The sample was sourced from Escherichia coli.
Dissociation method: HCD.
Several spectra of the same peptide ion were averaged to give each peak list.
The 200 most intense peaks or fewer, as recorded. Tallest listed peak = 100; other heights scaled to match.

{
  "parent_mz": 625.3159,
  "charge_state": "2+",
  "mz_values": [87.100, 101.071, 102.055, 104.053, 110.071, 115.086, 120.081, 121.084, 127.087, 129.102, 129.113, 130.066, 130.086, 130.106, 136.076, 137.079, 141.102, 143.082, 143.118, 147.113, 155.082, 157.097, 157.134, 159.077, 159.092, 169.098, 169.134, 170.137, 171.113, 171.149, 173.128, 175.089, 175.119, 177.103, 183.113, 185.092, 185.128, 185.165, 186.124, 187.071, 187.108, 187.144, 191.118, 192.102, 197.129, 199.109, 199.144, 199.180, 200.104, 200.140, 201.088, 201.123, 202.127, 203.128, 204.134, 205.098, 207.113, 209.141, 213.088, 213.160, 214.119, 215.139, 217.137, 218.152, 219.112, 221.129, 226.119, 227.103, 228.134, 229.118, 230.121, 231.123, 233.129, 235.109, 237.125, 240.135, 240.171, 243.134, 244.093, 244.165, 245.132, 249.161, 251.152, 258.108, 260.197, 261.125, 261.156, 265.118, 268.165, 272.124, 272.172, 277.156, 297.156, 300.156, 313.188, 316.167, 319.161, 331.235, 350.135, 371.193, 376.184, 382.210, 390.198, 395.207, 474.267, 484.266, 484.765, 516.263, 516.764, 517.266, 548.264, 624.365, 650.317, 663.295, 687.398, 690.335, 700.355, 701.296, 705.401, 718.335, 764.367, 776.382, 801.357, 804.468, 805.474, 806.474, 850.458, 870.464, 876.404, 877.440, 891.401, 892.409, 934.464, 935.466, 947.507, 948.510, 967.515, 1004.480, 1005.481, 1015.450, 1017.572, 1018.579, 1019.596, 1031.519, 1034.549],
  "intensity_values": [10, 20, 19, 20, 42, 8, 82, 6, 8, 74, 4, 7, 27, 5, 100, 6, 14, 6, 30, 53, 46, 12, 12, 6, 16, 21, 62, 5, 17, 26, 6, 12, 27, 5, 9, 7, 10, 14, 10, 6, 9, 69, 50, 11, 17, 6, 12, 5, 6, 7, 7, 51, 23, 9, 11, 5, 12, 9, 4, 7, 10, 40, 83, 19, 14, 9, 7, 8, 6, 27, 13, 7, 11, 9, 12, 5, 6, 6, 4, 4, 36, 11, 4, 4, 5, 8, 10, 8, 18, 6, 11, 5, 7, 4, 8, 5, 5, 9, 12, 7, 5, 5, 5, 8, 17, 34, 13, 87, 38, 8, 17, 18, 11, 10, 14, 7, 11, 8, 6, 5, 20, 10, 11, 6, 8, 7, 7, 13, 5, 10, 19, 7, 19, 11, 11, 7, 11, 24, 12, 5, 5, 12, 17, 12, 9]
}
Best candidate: AFPGLNGM(+15.99)DLAK (prob. 0.99)
Modifications: oxidation on M8
Cleavages seen: 8 of 11
Species: Escherichia coli
Fragment ions: 147.113 -> y1, 218.152 -> y2, 331.235 -> y3, 650.317 -> y6, 764.367 -> y7, 877.440 -> y8, 934.464 -> y9, 1031.519 -> y10, 516.263 -> y10^2+, 219.112 -> b2, 316.167 -> b3, 129.102 -> y1-H2O, 130.086 -> y1-NH3, 200.140 -> y2-H2O, 201.123 -> y2-NH3, 700.355 -> y7-CH4SO, 870.464 -> y9-CH4SO, 967.515 -> y10-CH4SO, 484.266 -> y10-CH4SO^2+, 1015.450 -> b10-NH3, 191.118 -> a2, 268.165 -> int PGL, 300.156 -> int DLA, 382.210 -> int PGLN, 104.053 -> imm M, 120.081 -> imm F, 121.084 -> imm F isotope, 484.765 -> y10-CH4SO^2+ isotope, 516.764 -> y10^2+ isotope, 517.266 -> y10^2+ 2nd isotope, 935.466 -> y9 isotope